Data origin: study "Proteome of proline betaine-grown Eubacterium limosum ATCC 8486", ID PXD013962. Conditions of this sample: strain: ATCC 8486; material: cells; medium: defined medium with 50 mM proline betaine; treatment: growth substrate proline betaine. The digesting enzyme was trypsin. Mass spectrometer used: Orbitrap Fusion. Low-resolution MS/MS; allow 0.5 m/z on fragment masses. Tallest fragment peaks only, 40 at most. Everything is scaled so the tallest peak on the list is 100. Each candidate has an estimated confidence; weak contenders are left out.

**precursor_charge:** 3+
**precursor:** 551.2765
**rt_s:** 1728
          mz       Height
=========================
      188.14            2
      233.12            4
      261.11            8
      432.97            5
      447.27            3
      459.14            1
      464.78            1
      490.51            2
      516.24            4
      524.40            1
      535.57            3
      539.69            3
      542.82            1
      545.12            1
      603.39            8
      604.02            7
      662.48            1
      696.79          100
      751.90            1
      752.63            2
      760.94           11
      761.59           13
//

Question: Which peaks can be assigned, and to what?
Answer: y7++ at 432.97, y8++ at 490.51, y10++ at 603.39, y11++ at 696.79, y12++ at 760.94, b2 at 261.11, b3 at 447.27, a2 at 233.12

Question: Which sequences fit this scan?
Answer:
1) MEWIIDSDRPVYK | very high, 99%

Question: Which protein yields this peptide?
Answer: GntR family transcriptional regulator (B2M23_01445, A0AAC9QR96), residues 1 to 13.

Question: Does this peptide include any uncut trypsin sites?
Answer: No missed cleavages.

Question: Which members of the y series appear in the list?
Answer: y7, y8, y10, y11 and y12.